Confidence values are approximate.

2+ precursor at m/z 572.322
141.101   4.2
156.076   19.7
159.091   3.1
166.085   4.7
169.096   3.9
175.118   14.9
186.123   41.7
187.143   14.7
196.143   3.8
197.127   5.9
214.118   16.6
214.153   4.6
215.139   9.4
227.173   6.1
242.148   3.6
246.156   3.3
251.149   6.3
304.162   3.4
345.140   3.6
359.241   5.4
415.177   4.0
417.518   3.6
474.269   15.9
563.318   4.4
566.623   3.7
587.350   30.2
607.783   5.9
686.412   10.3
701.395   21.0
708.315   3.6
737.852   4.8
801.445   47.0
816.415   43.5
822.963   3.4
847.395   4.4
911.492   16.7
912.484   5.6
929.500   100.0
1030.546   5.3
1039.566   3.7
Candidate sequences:
1) ITLQLAEAER: 98%
Theoretical neutral mass: 1142.6295 Da; Cleavages seen: 5 of 9; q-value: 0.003; Protein: Leucine zipper protein 1 (LUZP1, Q86V48); Specificity: one end was not made by the enzyme; Stretches of unproven order: Q4-A8
Peak annotations: 929.500 [y8] | 816.415 [y7] | 911.492 [y8-H2O] | 175.118 [y1] | 187.143 [a2] | 215.139 [b2] | 197.127 [b2-H2O] | 1030.546 [y9] | 214.153 [LQ-CO internal] | 563.318 [prec-H2O 2+] | 242.148 [LQ internal] | 304.162 [y2]

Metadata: Source species: Homo sapiens. Proteolysis was carried out with trypsin. The experiment used Q Exactive as its mass spectrometer. Fragments with a clear isotope pattern were recalculated as singly charged ions.